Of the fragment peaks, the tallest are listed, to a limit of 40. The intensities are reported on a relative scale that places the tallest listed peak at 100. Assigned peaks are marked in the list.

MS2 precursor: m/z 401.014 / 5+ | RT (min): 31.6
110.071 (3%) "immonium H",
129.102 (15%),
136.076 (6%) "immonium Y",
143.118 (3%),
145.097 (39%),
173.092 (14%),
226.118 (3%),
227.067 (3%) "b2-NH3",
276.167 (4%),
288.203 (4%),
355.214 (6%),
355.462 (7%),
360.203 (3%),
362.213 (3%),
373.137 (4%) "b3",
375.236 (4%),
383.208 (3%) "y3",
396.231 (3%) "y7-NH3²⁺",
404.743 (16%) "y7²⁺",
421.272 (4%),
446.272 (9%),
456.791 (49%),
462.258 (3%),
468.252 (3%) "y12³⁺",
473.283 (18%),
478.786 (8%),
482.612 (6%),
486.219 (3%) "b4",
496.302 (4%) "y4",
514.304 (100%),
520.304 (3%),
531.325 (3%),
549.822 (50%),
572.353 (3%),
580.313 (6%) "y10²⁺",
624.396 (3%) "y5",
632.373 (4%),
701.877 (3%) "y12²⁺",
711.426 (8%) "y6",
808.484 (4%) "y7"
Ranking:
1. QDEIIDKSYTPSKIRHA	very strong
Modifications: none | Cleavages seen: 9 of 16 | From protein: Sorting nexin-3 (SNX3, O60493) | Residues: 146-162 | Protein's organism: Homo sapiens

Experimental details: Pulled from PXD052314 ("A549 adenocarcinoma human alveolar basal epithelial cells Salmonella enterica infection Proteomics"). The study covers Escherichia coli and Homo sapiens. Experimental condition: strain: A549; material: cells. Prep note: protease digestion skipped. Recorded with HCD fragmentation (instrument: Orbitrap Exploris 480).